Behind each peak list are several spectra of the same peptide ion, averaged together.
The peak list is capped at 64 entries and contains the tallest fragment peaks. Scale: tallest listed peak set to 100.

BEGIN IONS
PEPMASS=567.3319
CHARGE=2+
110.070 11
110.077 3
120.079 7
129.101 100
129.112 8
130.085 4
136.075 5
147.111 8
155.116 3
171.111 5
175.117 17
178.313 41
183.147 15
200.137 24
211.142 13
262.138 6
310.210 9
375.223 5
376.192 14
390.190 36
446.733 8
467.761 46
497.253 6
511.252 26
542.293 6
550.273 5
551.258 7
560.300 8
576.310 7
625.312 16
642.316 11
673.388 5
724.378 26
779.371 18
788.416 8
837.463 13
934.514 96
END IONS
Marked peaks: y1 +K (147.11), y2 +D (262.14), y3 +I (375.22), y5 +SY (625.31), y6 +V (724.38), y7 +L (837.46), y8 +P (934.51), y8²⁺ (467.76), b2 +AK (200.14), y1-H2O (129.10), y1-NH3 (130.09), PLV internal (310.21), PLVSY internal (560.30), PLVSYI internal (673.39), imm Y (136.08)
Likeliest peptide: AKPLVSYIDK - 0.99
Elemental formula: C53H88N12O15 | Theoretical neutral mass: 1132.6492 Da | Order not fixed by the main ion series: A1-K2, S6-Y7

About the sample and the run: The sample was prepared from Escherichia coli. The peptide ions were fragmented by HCD.